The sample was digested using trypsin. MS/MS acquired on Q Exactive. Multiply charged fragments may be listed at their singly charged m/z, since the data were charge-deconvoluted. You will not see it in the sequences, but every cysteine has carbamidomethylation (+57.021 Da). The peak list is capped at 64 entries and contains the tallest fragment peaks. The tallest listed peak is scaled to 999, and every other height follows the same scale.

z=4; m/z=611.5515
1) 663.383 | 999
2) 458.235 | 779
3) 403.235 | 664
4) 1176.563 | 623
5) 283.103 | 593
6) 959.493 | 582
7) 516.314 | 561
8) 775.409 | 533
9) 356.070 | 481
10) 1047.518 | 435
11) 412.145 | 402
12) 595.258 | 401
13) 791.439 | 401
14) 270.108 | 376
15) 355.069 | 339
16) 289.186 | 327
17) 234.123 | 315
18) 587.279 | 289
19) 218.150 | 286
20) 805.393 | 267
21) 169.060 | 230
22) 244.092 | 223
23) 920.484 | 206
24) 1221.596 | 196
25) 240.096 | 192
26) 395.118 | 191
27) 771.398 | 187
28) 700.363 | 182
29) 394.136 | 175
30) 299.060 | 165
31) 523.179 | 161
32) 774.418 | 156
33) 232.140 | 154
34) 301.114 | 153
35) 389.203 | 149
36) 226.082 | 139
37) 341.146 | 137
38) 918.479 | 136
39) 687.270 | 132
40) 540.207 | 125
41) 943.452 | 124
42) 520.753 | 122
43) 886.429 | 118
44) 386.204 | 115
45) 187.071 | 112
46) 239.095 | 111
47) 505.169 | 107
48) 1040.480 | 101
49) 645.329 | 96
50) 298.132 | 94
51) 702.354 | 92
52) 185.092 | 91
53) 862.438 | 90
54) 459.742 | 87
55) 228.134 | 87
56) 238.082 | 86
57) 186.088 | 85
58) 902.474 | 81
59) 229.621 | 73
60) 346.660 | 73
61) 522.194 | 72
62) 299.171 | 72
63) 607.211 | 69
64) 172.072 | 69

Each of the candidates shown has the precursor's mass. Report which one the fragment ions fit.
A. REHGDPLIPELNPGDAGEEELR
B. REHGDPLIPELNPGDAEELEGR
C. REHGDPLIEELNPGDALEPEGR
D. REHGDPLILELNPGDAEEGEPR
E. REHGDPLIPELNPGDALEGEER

Candidate C, REHGDPLIEELNPGDALEPEGR.

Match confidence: secure
Labelled peaks: {"y4++": 229.621, "y2": 232.140, "int. GDA": 244.092, "int. GDP": 270.108, "b5++": 298.132, "int. PGDA": 341.146, "b6++": 346.660, "y7++": 386.204, "y4": 458.235, "b8++": 459.742, "y10++": 520.753, "y5": 587.279, "b5": 595.258, "b11++": 645.329, "y6": 700.363, "b12++": 702.354, "y7": 771.398, "b7": 805.393, "y8": 886.429, "b8": 918.479, "y9": 943.452, "b9": 1047.518, "b10": 1176.563}